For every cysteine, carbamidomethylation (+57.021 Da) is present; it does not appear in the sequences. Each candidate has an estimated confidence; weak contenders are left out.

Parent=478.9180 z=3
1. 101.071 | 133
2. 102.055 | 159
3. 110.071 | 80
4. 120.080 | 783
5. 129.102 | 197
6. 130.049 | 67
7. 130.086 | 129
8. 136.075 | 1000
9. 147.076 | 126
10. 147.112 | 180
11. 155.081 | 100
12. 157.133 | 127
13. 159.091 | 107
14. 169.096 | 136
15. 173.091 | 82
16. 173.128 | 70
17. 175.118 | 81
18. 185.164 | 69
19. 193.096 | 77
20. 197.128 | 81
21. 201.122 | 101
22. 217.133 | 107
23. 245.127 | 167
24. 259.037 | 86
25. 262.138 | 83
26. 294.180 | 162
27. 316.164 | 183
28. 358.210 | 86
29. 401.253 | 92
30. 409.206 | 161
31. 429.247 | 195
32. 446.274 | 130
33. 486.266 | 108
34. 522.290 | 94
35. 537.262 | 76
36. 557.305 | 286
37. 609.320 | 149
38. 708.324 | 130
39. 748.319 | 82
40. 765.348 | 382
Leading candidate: APFLQIGGNNEFK
P(correct): 0.99
Chemical formula: C66H99N17O19 | Precursor error: +1.3 ppm | Cleavages seen: 9 of 12 | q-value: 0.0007 | Precursor neutral mass: 1433.732 Da | Order not fixed by the main ion series: A1-P2, G8-N9, N10-E11
What each peak is: 120.080 = imm. F, 765.348 = y7, 557.305 = b5, 129.102 = y1-H2O, 429.247 = b4, 316.164 = b3, 147.112 = y1, 245.127 = internal-PF, 294.180 = y2, 102.055 = imm. E, 169.096 = b2, 101.071 = imm. Q, 708.324 = y6, 130.086 = y1-NH3, 486.266 = internal-PFLQ, 217.133 = internal-PF-CO, 401.253 = a4, 358.210 = internal-PFL, 748.319 = y7-NH3, 537.262 = y4

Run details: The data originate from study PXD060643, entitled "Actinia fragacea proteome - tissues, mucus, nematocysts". The sample was obtained from Actinia fragacea. Conditions of this sample: extract: SDT buffer protein extract, trypsin digest. Digestion of the proteins employed trypsin. The mass spectrometer used for acquisition was Q Exactive HF.